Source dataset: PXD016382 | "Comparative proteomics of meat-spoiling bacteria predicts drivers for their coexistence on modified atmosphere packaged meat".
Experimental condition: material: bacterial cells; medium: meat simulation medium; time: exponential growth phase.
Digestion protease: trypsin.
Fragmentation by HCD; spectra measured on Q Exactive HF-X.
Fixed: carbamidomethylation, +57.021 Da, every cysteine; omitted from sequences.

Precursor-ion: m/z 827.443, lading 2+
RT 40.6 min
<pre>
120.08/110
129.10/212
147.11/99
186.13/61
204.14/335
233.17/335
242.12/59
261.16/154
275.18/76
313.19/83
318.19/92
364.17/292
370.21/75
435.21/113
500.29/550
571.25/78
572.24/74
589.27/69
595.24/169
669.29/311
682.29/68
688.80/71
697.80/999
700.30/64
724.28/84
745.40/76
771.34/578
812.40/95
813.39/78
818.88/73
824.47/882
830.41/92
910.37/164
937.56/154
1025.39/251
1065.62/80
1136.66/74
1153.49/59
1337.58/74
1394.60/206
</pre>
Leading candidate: SGTGTNAQIPNLPQAGK
Match probability: 0.99
Theoretical neutral mass: 1652.8482 Da
Cleavages seen: 8 of 16
Source protein: PBP1A family penicillin-binding protein (RAK27_17680, A0AAW9JUG9)
Neutral mass: 1652.871 Da
Order not fixed by the main ion series: S1-N6, P10-L12, P13-Q14
Identified fragments:
y1-H2O	129.10
y1	147.11
y2-H2O	186.13
y2	204.14
y3	275.18
internal AQI	313.19
y5	500.29
b7-H2O	571.25
b7-NH3	572.24
b7	589.27
b8-NH3	700.30
b9-H2O	812.40
b9-NH3	813.39
y8	824.47
b9	830.41
y9	937.56
y10	1065.62
y11	1136.66
Probably mixed in: IFGPSKDWECACGK (2+), giving b2 261.16, b3 318.19, y3 364.17, y4 435.21, y5 595.24, y6 724.28, b7 745.40, y7 910.37, y8 1025.39, y9 1153.49, y11 1337.58, y12 1394.60